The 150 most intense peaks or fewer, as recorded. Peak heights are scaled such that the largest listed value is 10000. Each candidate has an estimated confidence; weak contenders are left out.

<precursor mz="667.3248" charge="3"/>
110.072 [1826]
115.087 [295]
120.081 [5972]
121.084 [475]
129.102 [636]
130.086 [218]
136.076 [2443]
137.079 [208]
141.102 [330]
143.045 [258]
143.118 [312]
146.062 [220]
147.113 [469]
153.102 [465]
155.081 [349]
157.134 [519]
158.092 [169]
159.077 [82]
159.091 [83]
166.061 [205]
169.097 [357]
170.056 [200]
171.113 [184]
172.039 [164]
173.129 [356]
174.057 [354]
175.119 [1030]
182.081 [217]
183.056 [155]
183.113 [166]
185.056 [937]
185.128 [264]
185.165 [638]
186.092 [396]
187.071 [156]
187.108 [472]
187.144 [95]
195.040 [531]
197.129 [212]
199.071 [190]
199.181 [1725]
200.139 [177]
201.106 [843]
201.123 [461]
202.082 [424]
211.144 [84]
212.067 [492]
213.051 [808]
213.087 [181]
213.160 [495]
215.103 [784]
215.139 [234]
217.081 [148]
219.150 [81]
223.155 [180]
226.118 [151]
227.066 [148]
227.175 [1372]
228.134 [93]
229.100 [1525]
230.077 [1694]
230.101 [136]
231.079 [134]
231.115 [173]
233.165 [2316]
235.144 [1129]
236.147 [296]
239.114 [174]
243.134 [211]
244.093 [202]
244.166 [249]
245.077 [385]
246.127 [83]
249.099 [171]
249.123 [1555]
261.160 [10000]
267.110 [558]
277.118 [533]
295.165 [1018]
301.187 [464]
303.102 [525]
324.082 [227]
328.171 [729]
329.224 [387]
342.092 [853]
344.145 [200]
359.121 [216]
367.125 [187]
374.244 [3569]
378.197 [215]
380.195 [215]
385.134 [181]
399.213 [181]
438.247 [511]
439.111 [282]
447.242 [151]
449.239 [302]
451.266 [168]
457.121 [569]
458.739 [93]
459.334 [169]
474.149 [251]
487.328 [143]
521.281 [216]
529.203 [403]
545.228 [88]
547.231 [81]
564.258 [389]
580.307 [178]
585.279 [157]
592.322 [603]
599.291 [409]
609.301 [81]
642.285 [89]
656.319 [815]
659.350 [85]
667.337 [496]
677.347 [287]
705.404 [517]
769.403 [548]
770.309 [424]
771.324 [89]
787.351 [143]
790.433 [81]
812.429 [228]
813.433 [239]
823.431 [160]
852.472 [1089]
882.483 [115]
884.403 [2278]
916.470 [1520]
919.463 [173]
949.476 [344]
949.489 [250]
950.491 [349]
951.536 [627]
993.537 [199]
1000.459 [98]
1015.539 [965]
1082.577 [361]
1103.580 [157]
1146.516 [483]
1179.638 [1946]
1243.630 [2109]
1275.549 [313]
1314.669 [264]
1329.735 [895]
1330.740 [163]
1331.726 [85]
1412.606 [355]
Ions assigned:
mz,ion
147.113,y1
244.166,y2
301.187,y3
438.247,y4
585.279,y5
656.319,y6
769.403,y7
916.470,y8
458.739,y8++
1015.539,y9
1243.630,y11
1314.669,y12
230.077,b2
359.121,b3
474.149,b4
129.102,y1-H2O
130.086,y1-NH3
521.281,y5-CH4SO
592.322,y6-CH4SO
705.404,y7-CH4SO
852.472,y8-CH4SO
951.536,y9-CH4SO
1082.577,y10-CH4SO
1179.638,y11-CH4SO
812.429,y15-H2O++
212.067,b2-H2O
213.051,b2-NH3
342.092,b3-NH3
457.121,b4-NH3
202.082,a2
328.171,internal PMV
344.145,internal EDV
110.072,imm H
120.081,imm F
121.084,imm F M+1
231.079,b2 M+1
Best candidate: DNEDVLAPMVFLAM[Oxidation]HGPK
Posterior probability: 99%
PTMs: oxidation on M14
Formula: C88H138N22O27S2
Theoretical neutral mass: 1998.9543 Da
Share of listed intensity explained: 34%
Cleavages seen: 14 of 17
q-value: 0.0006
Neutral mass: 1998.953 Da
Order taken from the database: D1-N2, V5-L6, P8-M9

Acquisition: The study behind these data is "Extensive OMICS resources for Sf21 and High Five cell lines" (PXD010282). Organisms in this study: Spodoptera frugiperda and Trichoplusia ni. Sample conditions: strain: Sf21; material: cells; extract: tryptic peptides, high pH reversed-phase prefractionated; method: MaxQuant Andromeda peak list, HCD FTMS. The protease here was trypsin. Charge deconvolution was applied to those fragments whose charge was readable.